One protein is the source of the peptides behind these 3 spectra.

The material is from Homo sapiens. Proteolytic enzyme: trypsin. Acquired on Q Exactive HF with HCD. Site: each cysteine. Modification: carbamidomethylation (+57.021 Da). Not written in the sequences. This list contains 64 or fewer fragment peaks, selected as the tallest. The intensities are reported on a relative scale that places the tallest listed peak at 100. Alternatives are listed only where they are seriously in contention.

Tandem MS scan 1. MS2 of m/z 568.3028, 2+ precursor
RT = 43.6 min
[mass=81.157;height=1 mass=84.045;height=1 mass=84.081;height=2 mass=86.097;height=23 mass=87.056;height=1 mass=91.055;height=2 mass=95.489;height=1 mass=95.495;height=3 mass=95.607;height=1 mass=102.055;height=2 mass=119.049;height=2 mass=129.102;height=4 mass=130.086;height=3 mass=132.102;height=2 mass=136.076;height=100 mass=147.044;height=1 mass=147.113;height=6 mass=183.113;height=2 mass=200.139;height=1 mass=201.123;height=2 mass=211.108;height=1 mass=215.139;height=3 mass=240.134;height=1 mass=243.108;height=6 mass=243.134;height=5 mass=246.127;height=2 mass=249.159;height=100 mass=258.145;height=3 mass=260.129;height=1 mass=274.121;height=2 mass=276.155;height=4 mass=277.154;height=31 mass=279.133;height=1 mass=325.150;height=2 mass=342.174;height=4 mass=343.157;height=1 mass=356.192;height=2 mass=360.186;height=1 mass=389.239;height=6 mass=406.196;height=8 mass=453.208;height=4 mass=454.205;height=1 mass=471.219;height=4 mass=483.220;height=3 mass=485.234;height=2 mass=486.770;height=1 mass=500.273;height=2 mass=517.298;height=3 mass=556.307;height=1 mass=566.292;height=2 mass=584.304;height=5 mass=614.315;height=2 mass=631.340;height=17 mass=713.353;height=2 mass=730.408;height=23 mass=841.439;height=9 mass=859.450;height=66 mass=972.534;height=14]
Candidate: YLEVNQLEK
Est. probability: 0.99
Peak labels:
y1 147.113
y2 276.155
y3 389.239
y4 517.298
y5 631.340
y6 730.408
y7 859.450
y8 972.534
y8++ 486.770
b2 277.154
b3 406.196
y1-H2O 129.102
y1-NH3 130.086
y2-H2O 258.145
y4-NH3 500.273
y5-NH3 614.315
y7-H2O 841.439
a2 249.159
int(LE-CO) 215.139
int(NQ) 243.108
int(LE) 243.134
int(VNQ) 342.174
int(NQL) 356.192
int(EVNQ) 471.219
int(NQLE) 485.234
imm(E-H2O) 84.045
imm(K-NH3) 84.081
imm(L/I) 86.097
imm(N) 87.056
imm(E) 102.055
imm(Y) 136.076

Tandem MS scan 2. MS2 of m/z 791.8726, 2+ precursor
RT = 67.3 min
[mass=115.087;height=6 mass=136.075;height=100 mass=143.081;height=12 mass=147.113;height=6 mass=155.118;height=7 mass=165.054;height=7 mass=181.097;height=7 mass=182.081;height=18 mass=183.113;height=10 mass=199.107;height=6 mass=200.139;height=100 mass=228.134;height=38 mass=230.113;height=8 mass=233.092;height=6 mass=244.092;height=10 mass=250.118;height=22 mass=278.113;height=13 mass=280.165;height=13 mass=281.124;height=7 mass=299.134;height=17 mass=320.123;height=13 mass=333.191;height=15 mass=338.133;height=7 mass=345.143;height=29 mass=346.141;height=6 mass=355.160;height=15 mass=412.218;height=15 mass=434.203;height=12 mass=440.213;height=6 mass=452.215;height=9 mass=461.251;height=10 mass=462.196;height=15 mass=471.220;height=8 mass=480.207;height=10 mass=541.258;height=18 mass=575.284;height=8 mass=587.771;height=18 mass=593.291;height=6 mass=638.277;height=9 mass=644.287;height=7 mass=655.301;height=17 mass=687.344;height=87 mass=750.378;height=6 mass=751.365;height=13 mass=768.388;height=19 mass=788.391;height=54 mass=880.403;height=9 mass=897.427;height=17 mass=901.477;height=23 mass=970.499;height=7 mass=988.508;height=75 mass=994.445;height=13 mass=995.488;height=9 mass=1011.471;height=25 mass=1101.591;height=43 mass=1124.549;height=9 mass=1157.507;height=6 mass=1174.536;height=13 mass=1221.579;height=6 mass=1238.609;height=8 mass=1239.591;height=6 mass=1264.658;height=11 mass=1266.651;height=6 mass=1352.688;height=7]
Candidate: NIPTVNENLENYY
Est. probability: 0.90
Other candidates: NIPTVNENELNYY (0.05)
Peak labels (first sequence):
y1 182.081
y2 345.143
y9 1157.507
b2 228.134
b7 768.388
b10 1124.549
b11 1238.609
b7-H2O 750.378
b7-NH3 751.365
b11-NH3 1221.579
a2 200.139
int(PTVN) 412.218
int(NENL) 471.220
int(PTVNE) 541.258
int(PTVNEN) 655.301
imm(Y) 136.075

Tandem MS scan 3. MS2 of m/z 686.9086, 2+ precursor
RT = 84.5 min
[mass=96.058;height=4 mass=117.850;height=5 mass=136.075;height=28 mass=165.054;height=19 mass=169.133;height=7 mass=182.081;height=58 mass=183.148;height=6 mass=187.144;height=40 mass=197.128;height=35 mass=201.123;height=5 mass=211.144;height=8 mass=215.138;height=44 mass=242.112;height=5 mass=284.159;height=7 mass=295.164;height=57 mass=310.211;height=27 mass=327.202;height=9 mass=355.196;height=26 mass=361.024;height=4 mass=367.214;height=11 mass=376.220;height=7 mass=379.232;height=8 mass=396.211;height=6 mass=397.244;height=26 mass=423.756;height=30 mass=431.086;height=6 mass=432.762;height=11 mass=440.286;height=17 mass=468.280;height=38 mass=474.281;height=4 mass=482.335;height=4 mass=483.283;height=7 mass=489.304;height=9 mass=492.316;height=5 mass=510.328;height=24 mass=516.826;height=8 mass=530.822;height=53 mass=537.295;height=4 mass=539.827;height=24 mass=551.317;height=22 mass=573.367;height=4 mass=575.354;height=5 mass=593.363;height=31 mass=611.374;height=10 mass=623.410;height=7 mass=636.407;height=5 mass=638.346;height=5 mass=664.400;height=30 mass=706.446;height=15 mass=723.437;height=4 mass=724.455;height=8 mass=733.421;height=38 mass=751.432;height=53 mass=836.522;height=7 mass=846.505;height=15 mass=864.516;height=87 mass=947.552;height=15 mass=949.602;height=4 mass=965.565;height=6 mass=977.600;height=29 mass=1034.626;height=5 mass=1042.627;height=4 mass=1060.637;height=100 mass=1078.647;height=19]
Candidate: LPSGLPVSLLTLY
Est. probability: 0.98
Peak labels:
y1 182.081
y2 295.164
y3 396.211
b2 211.144
b4 355.196
b5 468.280
b7 664.400
b8 751.432
b9 864.516
b10 977.600
b11 1078.647
b8-H2O 733.421
b9-H2O 846.505
b11-H2O 1060.637
a2 183.148
a4 327.202
a5 440.286
a7 636.407
a8 723.437
a9 836.522
a10 949.602
int(PV-CO) 169.133
int(LT-CO) 187.144
int(PV) 197.128
int(SL) 201.123
int(LT) 215.138
int(PSG) 242.112
int(PVS) 284.159
int(LPV) 310.211
int(LPVS) 397.244
int(PVSLL) 510.328
int(PSGLPV) 551.317
int(PVSLLT) 611.374
imm(Y) 136.075

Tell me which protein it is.
Lumican (LUM, P51884).

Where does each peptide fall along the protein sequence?
LPSGLPVSLLTLY (199-211), NIPTVNENLENYY (268-280), YLEVNQLEK (280-288).

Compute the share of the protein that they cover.
10%, that is 34 of 338 residues.